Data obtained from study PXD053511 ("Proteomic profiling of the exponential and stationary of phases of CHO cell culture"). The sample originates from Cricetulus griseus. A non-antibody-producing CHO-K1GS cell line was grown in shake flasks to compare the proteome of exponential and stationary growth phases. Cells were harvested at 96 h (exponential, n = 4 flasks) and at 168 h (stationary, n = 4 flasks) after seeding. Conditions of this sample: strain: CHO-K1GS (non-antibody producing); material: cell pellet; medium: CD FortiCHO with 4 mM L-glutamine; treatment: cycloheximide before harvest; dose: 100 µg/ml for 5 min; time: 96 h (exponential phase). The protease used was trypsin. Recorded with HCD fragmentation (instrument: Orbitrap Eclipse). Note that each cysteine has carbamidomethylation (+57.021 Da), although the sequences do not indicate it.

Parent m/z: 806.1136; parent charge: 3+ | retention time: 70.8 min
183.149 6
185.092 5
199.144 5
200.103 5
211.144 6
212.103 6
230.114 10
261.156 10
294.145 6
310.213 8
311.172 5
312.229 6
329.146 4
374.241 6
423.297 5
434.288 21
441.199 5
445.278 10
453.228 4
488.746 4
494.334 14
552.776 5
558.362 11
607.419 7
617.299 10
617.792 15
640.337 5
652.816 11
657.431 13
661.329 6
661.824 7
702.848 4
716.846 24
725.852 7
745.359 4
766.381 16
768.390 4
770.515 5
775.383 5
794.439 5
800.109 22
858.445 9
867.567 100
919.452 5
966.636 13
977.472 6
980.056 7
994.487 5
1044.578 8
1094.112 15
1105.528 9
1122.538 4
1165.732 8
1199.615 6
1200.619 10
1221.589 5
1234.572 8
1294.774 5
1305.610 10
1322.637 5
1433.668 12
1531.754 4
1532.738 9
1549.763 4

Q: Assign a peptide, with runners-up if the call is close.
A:
  QTVESIQHAQEAQVPIVLAINK | near certain

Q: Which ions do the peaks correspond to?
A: 183.15 is internal-PI-CO | 200.10 is internal-AQ | 211.14 is internal-PI | 212.10 is b2-H2O | 230.11 is b2 | 261.16 is y2 | 310.21 is internal-VPI | 311.17 is b3-H2O | 329.15 is internal-AQE | 374.24 is y3 | 423.30 is internal-PIVL | 434.29 is y8²⁺ | 441.20 is b4-NH3 | 445.28 is y4 | 453.23 is b8-H2O²⁺ | 488.75 is b9-H2O²⁺ | 494.33 is internal-PIVLA | 552.78 is b10-H2O²⁺ | 558.36 is y5 | 607.42 is internal-PIVLAI | 617.30 is b11-H2O²⁺ | 617.79 is b11-NH3²⁺ | 640.34 is b6-H2O | 652.82 is b12-H2O²⁺ | 657.43 is y6 | 661.82 is b12²⁺ | 716.85 is b13-H2O²⁺ | 725.85 is b13²⁺ | 766.38 is b14-H2O²⁺ | 768.39 is b7-H2O | 770.52 is y7 | 775.38 is b14²⁺ | 800.11 is precursor-H2O³⁺ | 867.57 is y8 | 966.64 is y9 | 977.47 is b9-NH3 | 980.06 is y18²⁺ | 1044.58 is y19²⁺ | 1094.11 is y20²⁺ | 1105.53 is b10-NH3 | 1165.73 is y11 | 1234.57 is b11-NH3 | 1294.77 is y12 | 1305.61 is b12-NH3 | 1322.64 is b12 | 1433.67 is b13-NH3 | 1531.75 is b14-H2O | 1532.74 is b14-NH3 | 1549.76 is b14
Probably mixed in: VVLVNNILQNAQER/2 at m/z 805.46, with 199.14 is b2 | 312.23 is b3 | 745.36 is y6 | 858.45 is y7 | 1199.62 is y10